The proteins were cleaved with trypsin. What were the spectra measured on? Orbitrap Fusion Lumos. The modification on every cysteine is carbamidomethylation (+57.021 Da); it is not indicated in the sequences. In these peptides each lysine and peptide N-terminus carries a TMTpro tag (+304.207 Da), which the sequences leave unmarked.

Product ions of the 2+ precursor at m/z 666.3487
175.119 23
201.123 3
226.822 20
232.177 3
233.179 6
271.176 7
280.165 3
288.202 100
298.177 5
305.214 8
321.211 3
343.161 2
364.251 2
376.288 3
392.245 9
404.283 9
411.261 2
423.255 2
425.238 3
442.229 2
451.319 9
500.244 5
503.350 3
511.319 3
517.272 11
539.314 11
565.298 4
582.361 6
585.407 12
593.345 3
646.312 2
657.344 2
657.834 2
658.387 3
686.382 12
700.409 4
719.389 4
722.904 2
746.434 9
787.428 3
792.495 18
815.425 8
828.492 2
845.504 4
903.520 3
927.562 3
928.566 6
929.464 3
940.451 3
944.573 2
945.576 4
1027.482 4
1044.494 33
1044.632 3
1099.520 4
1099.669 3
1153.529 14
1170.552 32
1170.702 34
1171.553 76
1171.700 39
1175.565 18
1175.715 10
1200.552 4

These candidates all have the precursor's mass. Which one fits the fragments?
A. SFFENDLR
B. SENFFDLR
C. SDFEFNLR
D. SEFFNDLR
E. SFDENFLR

Best fit: A

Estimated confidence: 99%
Peaks accounted for: 288.202 (y2), 1044.494 (b6), 175.119 (y1), 686.382 (b3), 517.272 (y4), 539.314 (b2), 392.245 (b1), 815.425 (b4), 305.214 (intact tag), 271.176 (y2-17), 500.244 (y4-17), 787.428 (a4), 940.451 (y7), 929.464 (b5), 511.319 (a2), 658.387 (a3), 646.312 (y5), 343.161 (int. NDL), 657.834 (precursor-17^2), 657.344 (precursor-18^2), 364.251 (a1)
Likely interfering peptide: VVAGDVVVIR, charge 2, m/z 665.92; its peaks: 503.350 (b2), 585.407 (y5), 746.434 (b5), 828.492 (y8), 845.504 (b6), 927.562 (y9), 944.573 (b7)